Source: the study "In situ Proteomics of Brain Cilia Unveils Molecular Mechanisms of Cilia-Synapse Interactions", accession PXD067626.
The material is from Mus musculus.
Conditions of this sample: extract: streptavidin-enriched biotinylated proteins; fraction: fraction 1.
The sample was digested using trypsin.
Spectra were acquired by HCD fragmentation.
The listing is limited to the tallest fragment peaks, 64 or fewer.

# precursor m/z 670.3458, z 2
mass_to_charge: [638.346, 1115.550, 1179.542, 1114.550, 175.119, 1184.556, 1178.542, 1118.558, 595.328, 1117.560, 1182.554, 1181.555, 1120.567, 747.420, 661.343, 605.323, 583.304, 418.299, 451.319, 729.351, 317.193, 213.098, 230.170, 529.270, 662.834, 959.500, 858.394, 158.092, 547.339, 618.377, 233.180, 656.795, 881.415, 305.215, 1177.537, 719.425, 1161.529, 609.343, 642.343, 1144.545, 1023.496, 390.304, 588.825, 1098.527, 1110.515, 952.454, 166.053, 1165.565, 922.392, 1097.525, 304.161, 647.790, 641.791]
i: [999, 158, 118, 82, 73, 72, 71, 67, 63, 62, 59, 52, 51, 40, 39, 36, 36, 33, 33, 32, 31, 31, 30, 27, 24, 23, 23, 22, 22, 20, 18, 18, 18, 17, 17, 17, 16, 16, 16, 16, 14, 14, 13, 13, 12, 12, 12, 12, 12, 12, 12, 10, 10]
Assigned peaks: y1-NH3 at 158.092, y1 at 175.119, cleaved tag at 305.215, y3 at 317.193, a1 at 390.304, b1 at 418.299, y5-CH4SO at 529.270, b2 at 547.339, b3 at 618.377, precursor-CH4SO^2 at 638.346, precursor-H2O^2 at 661.343, a4 at 719.425, y7-CH4SO at 729.351, b4 at 747.420, y8-CH4SO at 858.394, y8 at 922.392, b6-CH4SO at 959.500, b6 at 1023.496, b8 at 1165.565
Shortlist:
1. [+304.2071]-LEAEM[+15.9949]EAAR (0.90)
Mass error: -0.3 ppm
Matched intensity: 53%
Cleavages seen: 6 of 8
Protein's organism: Mus musculus
Stretches of unproven order: M5-E6